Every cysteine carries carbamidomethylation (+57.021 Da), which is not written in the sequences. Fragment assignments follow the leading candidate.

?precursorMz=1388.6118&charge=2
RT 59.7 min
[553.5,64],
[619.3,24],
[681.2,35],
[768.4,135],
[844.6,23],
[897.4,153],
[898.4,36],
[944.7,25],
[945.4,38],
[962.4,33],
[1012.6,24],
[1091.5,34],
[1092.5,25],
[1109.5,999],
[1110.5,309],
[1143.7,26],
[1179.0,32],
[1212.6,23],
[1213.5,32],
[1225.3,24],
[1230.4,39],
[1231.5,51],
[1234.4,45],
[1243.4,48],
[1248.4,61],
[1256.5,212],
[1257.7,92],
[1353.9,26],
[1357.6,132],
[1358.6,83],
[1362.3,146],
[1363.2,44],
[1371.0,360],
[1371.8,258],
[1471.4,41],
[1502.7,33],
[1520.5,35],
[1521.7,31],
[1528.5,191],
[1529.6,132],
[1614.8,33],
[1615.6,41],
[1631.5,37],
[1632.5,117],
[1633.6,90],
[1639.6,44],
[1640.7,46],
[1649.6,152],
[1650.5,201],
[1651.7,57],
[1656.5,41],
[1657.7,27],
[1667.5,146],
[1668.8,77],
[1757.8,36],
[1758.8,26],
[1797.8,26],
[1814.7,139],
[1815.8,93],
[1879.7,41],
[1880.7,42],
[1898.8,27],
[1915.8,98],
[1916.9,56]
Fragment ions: 681.2 is y5+, 768.4 is y6+, 897.4 is y7+, 1109.5 is y9+, 1256.5 is y10+, 1357.6 is y11+, 1528.5 is y13+, 1757.8 is y15+, 1814.7 is y16+, 1915.8 is y17+, 1143.7 is y20++, 1179.0 is y21++, 619.3 is b5+, 962.4 is b8+, 1248.4 is b11+, 1520.5 is b14+, 1091.5 is y9-H2O+, 1797.8 is y16-NH3+, 1898.8 is y17-NH3+, 945.4 is b8-NH3+, 1231.5 is b11-NH3+, 1502.7 is b14-H2O+, 898.4 is y7+ iso1, 1110.5 is y9+ iso1, 1257.7 is y10+ iso1, 1358.6 is y11+ iso1, 1521.7 is b14+ iso1, 1529.6 is y13+ iso1, 1758.8 is y15+ iso1, 1815.8 is y16+ iso1, 1916.9 is y17+ iso1
Candidate peptides: {"YQQAQNQTGTQGNTFPDESQYQSR": 0.99}
Modified residues: none; Formula: C115H170N36O45; Monoisotopic mass: 2775.2121 Da; Precursor mass error: -1.1 ppm; Intensity explained: 58%; Cleavages seen: 13 of 23; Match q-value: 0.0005; From protein: Serine/threonine-protein kinase AKL1 (AKL1, P38080); Protein's organism: Saccharomyces cerevisiae; Precursor neutral mass: 2775.209 Da; Residues whose order the peaks leave open: Y1-Q3, N6-Q7, T10-Q11, G12-N13, P16-D17, Q20-R24

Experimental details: This sample is of Saccharomyces cerevisiae origin. Digestion enzyme: trypsin. The instrument used was LTQ Orbitrap. Fragment masses are of low resolution, good to about 0.5 m/z.